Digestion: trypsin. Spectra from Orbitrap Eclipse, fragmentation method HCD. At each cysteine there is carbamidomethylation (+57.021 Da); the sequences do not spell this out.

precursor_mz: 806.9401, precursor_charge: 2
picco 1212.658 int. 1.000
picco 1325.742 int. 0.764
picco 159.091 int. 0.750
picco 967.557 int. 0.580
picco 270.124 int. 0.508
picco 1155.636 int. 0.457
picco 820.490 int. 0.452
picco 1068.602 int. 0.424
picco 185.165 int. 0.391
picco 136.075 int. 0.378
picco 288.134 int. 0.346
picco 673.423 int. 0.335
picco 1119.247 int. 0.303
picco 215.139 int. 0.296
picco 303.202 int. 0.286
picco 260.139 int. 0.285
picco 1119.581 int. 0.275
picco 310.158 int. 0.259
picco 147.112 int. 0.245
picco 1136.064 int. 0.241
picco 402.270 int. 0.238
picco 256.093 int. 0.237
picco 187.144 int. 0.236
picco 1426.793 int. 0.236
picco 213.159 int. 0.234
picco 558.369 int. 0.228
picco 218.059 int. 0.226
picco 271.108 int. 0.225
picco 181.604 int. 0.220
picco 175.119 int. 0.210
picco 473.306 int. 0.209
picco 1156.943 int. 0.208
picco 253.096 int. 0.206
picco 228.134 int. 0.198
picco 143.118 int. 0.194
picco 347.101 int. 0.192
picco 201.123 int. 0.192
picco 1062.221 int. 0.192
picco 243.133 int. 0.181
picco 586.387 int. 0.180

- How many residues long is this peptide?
  The peptide has 15 residues.

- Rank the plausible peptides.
  1. WTLGSTFFSLAVGVK (confident)

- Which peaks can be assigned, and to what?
  * 147.112 = y1
* 159.091 = immonium W
* 187.144 = TL-CO internal
* 201.123 = SL internal
* 215.139 = TL internal
* 228.134 = AVG internal
* 260.139 = a2
* 270.124 = b2-H2O
* 288.134 = b2
* 303.202 = y3
* 402.270 = y4
* 473.306 = y5
* 586.387 = y6
* 673.423 = y7
* 820.490 = y8
* 967.557 = y9
* 1068.602 = y10
* 1155.636 = y11
* 1212.658 = y12
* 1325.742 = y13
* 1426.793 = y14

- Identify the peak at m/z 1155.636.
  That peak, m/z 1155.636, is y11: the last 11 residues (STFFSLAVGVK), charge 1+.

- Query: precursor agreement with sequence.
  Calculated m/z 806.9403 implies an error of -0.3 ppm.